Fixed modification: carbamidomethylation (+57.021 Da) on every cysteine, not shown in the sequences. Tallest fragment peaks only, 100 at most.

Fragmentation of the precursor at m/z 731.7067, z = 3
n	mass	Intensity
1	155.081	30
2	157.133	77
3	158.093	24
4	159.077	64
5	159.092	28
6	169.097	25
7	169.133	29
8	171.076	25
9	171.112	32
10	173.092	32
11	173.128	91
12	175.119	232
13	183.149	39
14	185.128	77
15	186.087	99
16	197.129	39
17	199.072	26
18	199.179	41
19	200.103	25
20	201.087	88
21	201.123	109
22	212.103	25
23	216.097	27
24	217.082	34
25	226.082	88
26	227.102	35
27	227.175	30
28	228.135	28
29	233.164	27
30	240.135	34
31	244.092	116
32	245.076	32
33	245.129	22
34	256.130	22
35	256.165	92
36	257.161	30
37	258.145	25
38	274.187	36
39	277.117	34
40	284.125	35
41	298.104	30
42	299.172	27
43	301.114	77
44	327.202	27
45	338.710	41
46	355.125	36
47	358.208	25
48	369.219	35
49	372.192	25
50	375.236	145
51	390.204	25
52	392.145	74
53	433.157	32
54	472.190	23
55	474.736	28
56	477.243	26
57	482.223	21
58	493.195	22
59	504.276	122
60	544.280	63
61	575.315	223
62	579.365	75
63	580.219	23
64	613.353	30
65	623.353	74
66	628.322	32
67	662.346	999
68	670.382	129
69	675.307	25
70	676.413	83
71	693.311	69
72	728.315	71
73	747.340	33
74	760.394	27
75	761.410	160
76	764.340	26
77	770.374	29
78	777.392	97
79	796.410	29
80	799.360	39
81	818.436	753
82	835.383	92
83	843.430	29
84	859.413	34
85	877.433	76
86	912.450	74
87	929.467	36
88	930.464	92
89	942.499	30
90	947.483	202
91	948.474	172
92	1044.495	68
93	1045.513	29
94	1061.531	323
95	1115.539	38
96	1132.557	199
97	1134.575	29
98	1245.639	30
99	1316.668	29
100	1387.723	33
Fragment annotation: internal LA-CO (157.133), y1-NH3 (158.093), internal SA (159.077), internal AE-CO (173.092), a2 (173.128), y1 (175.119), internal LA (185.128), internal AN (186.087), internal TD-H2O (199.072), internal AE (201.087), b2 (201.123), internal NE-CO (216.097), internal TD (217.082), internal NE-H2O (226.082), internal VSA-H2O (240.135), internal NE (244.092), internal DE (245.076), internal LAA (256.165), y2-NH3 (257.161), internal VSA (258.145), y2 (274.187), internal EF (277.117), internal LAN (299.172), internal NEG (301.114), internal AALA (327.202), y3-NH3 (358.208), internal EFL-H2O (372.192), y3 (375.236), internal EFL (390.204), internal DEF (392.145), internal STDE (433.157), internal TDEF (493.195), y4 (504.276), y5 (575.315), y6 (662.346), b6-H2O (675.307), b6 (693.311), y7 (761.410), y8 (818.436), b8-H2O (859.413), b8 (877.433), y9-H2O (929.467), b9-H2O (930.464), y9 (947.483), b9 (948.474), y10-NH3 (1044.495), b10 (1061.531), y11-NH3 (1115.539), y11 (1132.557), y12 (1245.639), y13 (1316.668), y14 (1387.723)
Likeliest peptide: LSTDEFLAALANEGVSAETVR, probability 0.99
PTMs: none | Elemental formula: C94H153N25O35 | Calculated mass: 2192.0961 Da | Error: +1.0 ppm | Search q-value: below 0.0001 | From protein: Parvulin-like PPIase (SPO2456, Q5LQN2) | Protein positions: 111-131 | Order not fixed by the main ion series: L1-S2, T3-F6, A11-N12

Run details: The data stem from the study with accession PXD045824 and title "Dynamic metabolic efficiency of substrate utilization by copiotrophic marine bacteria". The study covers Alteromonas macleodii and Ruegeria pomeroyi DSS-3. Recorded for this sample: strain: DSS-3; material: cells; medium: acetate. The proteins had been digested by trypsin. The mass spectrometer was Orbitrap Fusion.